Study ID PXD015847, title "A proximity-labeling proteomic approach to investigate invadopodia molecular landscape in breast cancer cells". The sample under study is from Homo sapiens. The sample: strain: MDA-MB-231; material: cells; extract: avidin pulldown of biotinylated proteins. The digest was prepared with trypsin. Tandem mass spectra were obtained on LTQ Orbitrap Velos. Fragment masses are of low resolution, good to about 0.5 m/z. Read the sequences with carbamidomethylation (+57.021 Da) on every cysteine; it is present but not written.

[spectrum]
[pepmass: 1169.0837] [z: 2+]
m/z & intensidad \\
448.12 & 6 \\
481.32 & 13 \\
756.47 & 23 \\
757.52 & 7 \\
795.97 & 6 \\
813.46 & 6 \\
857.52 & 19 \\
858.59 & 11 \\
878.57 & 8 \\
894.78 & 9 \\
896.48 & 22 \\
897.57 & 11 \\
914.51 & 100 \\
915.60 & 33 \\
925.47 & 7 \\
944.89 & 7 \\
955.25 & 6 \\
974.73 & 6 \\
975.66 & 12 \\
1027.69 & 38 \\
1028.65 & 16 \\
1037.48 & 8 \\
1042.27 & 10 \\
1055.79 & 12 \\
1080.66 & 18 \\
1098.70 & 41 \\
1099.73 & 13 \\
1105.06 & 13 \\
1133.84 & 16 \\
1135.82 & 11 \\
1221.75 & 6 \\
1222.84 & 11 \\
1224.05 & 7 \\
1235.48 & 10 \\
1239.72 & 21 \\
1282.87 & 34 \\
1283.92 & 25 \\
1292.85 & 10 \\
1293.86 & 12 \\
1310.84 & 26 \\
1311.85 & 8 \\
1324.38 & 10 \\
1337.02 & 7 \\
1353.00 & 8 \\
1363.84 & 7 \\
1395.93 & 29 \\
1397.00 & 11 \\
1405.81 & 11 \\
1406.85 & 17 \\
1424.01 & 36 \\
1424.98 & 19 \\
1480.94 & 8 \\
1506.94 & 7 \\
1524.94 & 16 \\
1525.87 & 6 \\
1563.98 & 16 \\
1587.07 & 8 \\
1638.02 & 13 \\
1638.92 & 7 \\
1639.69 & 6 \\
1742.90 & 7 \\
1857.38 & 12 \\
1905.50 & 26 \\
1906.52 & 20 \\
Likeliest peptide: CNSAPAVLEILAALGTGFACSSK
P(correct): 0.99
PTMs: only the fixed ones
Theoretical neutral mass: 2336.1505 Da
Explained intensity: 73%
Backbone bonds with an ion: 10 of 22
Measured neutral mass: 2336.153 Da
Order not fixed by the main ion series: C1-V7, L11-A12, G17-A19, C20-K23
Marked peaks: 481.32 (y(4)) | 756.47 (y(7)) | 757.52 (y(7) isotope) | 813.46 (b(8)) | 857.52 (y(8)) | 858.59 (y(8) isotope) | 896.48 (y(9)-H2O) | 914.51 (y(9)) | 915.60 (y(9) isotope) | 925.47 (b(9)-NH3) | 1027.69 (y(10)) | 1028.65 (y(10) isotope) | 1055.79 (b(10)) | 1080.66 (y(11)-H2O) | 1098.70 (y(11)) | 1099.73 (y(11) isotope) | 1221.75 (b(12)-H2O) | 1222.84 (b(12)-NH3) | 1239.72 (b(12)) | 1282.87 (y(13)) | 1283.92 (y(13) isotope) | 1292.85 (b(13)-H2O) | 1293.86 (b(13)-NH3) | 1310.84 (b(13)) | 1311.85 (b(13) isotope) | 1395.93 (y(14)) | 1397.00 (y(14) isotope) | 1405.81 (b(14)-H2O) | 1406.85 (b(14)-NH3) | 1424.01 (b(14)) | 1424.98 (b(14) isotope) | 1480.94 (b(15)) | 1506.94 (y(15)-H2O) | 1524.94 (y(15)) | 1525.87 (y(15) isotope) | 1563.98 (b(16)-H2O) | 1638.02 (y(16))